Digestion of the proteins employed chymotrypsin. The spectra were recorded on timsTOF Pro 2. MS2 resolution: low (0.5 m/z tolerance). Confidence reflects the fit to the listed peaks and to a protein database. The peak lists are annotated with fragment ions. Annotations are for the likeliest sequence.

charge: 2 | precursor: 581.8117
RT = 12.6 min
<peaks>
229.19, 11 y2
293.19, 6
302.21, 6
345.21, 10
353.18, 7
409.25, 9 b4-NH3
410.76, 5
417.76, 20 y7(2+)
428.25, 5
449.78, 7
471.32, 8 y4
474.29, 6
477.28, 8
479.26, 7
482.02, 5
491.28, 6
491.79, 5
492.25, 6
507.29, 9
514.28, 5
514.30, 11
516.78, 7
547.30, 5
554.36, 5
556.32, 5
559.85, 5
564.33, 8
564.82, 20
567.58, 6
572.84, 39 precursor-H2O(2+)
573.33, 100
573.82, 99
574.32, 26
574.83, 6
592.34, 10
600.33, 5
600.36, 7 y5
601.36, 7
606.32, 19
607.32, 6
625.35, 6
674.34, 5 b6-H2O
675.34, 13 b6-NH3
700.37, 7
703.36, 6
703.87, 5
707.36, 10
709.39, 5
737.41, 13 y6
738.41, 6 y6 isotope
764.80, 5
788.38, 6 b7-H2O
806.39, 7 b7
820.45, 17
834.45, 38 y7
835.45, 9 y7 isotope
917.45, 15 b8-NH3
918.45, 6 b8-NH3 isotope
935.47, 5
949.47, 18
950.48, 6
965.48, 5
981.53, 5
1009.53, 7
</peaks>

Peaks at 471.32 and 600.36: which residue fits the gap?
The gap amounts to 129.04; the matching residue is glutamate (E) at residue mass 129.04.

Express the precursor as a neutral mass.
(m/z − 1.00728) × 2 = 1161.609 Da.

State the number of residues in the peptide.
The peptide has 10 residues.

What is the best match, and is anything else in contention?
QSLPHENKPL
Confidence: 99%
Could also be: -